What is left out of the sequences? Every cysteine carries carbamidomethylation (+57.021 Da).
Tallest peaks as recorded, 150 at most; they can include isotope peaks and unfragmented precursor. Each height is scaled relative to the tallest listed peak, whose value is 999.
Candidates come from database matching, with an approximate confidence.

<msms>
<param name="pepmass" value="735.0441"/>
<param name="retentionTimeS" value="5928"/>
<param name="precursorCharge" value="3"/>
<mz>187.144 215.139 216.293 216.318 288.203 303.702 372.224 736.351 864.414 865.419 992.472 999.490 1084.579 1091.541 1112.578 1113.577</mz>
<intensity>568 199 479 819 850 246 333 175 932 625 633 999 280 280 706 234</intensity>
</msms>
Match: RPQDQGLFGIVQGAGFEDLR
Estimated confidence: good
Molecular formula: C97H151N29O30 | Share of listed intensity explained: 66% | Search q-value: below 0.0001 | Protein: Queuine tRNA-ribosyltransferase (tgt, Q8DVZ3) | Position in protein: 182-201 | Species: Streptococcus mutans
Peaks accounted for: 288.203 (y2) | 864.414 (y8) | 992.472 (y9) | 1091.541 (y10) | 999.490 (b9) | 1112.578 (b10) | 1084.579 (a10) | 865.419 (y8 iso1) | 1113.577 (b10 iso1)

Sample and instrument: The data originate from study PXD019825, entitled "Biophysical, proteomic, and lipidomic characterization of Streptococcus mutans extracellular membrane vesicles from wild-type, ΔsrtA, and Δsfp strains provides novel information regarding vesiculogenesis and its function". The biological material was derived from Streptococcus mutans serotype C. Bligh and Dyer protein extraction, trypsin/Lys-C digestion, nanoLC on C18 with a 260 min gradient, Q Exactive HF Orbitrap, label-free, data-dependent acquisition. Sample conditions: material: cytoplasmic membrane; medium: Terleckyj defined medium; genotype: sfp deletion. The peptides result from digestion with trypsin. Note that the instrument was Q Exactive HF.